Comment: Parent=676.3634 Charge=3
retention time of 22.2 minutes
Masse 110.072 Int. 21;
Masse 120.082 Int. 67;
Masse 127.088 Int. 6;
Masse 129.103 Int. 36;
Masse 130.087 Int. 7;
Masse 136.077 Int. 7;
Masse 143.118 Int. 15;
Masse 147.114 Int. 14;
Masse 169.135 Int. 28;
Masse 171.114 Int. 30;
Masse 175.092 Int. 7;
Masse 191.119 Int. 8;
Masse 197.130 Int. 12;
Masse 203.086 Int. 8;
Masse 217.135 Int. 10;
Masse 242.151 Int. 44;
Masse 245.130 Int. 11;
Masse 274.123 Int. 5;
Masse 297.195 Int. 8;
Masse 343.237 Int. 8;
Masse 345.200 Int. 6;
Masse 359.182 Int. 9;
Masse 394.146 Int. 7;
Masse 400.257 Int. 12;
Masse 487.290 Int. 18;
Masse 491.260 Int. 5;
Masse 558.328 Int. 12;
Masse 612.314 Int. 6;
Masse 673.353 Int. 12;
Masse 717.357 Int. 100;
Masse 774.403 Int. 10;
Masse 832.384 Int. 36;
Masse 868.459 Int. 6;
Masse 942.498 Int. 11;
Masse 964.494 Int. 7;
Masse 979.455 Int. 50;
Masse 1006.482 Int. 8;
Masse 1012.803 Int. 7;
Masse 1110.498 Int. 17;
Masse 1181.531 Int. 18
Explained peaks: y1 +K (147.114); y17^2 (868.459); y1-H2O (129.103); y1-NH3 (130.087); imm. F (120.082); imm. Y (136.077)
What it could be:
* KYLAFAAQAEKDGM[Oxidation]IGVAK	0.60

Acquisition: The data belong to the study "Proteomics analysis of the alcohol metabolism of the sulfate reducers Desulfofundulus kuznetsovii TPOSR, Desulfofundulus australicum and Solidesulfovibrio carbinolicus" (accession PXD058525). Mid-exponential cells pelleted, sonicated, reduced (DTT), urea-denatured, acrylamide-alkylated, protein aggregation capture on magnetic beads, on-bead trypsin digestion, C8 cleanup; label-free nLC-MS/MS on Orbitrap Exploris 480. The peptides result from digestion with trypsin. Tandem mass spectra were obtained on Orbitrap Exploris 480 by means of HCD fragmentation.